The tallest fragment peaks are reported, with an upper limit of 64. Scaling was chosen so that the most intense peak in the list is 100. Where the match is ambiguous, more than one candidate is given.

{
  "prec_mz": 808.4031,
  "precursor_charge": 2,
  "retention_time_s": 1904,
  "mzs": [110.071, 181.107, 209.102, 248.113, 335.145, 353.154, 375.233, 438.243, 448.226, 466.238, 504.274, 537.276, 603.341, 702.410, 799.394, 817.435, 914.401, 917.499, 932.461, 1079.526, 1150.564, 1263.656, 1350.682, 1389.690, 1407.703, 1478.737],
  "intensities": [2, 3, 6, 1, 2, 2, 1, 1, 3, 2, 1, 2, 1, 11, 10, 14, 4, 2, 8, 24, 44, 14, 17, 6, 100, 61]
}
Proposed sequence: HAGSIAFDDVVEISR
Chance of being right: 0.99
Molecular formula: C70H110N20O24 | Calculated mass: 1614.8002 Da | Precursor error: -5.3 ppm | Share of listed intensity explained: 100% | Bond coverage: 12 of 14 | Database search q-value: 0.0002 | Observed mass: 1614.792 Da | Order not shown by the fragments: I13-R15
Peak identities: [(110.071, "Imm-H"), (181.107, "a2"), (209.102, "b2"), (248.113, "b3-H2O"), (335.145, "b4-H2O"), (353.154, "b4"), (375.233, "y3"), (438.243, "a5"), (448.226, "b5-H2O"), (466.238, "b5"), (504.274, "y4"), (537.276, "b6"), (603.341, "y5"), (702.410, "y6"), (799.394, "precursor-H2O^2"), (817.435, "y7"), (914.401, "b9"), (932.461, "y8"), (1079.526, "y9"), (1150.564, "y10"), (1263.656, "y11"), (1350.682, "y12"), (1389.690, "y13-H2O"), (1407.703, "y13"), (1478.737, "y14")]

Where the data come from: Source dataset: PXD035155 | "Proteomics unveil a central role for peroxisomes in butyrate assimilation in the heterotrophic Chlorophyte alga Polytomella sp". Organism: Polytomella sp. SAG 198.80. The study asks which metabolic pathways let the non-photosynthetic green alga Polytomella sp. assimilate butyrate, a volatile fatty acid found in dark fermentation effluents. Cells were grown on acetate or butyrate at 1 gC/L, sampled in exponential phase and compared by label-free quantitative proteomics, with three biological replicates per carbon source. Sample conditions: strain: SAG 198.80; material: cells; medium: HAP medium with acetate (1 gC/L); time: exponential growth phase. The digest was prepared with trypsin. The spectra were recorded on Q Exactive HF.